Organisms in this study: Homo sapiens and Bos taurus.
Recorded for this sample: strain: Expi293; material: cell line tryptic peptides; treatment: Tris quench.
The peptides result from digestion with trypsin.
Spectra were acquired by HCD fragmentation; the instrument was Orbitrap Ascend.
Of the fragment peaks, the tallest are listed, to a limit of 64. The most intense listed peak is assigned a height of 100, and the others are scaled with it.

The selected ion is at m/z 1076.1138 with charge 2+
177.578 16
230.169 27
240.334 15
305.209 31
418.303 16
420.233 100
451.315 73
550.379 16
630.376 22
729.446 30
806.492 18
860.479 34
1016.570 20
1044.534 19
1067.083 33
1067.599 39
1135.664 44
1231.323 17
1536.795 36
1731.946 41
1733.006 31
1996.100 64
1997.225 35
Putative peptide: (+304.21)-DPIVMGVTVEAGQVK(+304.21) - 99%
Elemental formula: C83[13C]14H165N19[15N]4O28S | Backbone bonds with an ion: 8 of 14 | Order taken from the database: P2-I3, G6-V7, T8-E10, A11-Q13
Fragment annotation: b1 420.233; y1 451.315; y8 1135.664; precursor-NH3 2+ 1067.599; b5 860.479; b4 729.446; b3 630.376; b7 1016.570; y5 806.492; y2 550.379